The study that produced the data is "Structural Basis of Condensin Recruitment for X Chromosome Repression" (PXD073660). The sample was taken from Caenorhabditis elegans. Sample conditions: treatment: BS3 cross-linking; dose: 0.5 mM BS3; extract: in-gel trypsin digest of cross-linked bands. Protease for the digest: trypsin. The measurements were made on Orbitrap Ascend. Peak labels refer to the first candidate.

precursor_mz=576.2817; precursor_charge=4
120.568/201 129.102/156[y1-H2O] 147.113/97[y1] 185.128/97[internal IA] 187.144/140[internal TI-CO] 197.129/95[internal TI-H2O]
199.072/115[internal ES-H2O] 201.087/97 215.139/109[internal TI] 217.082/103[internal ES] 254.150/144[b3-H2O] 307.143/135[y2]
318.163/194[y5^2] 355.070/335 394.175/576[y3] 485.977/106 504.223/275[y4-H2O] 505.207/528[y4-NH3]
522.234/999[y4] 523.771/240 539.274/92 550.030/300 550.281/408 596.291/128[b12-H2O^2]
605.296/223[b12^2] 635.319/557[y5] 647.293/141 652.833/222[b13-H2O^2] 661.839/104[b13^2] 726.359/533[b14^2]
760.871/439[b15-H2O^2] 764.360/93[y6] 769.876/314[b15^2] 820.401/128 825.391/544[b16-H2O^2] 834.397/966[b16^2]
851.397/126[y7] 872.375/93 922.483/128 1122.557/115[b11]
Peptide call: GTIANDKGEHVSIESEIQSC(+57.02)K
Match confidence: high
Chemical formula: C94H156N28O37S | Theoretical neutral mass: 2301.0907 Da | Cleavages seen: 10 of 20 | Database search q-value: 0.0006 | From protein: Mitotic chromosome and X-chromosome-associated protein mix-1 (mix-1, Q09591) | Position in protein: 385-405 | Taxon: Caenorhabditis elegans | Order not fixed by the main ion series: G1-V11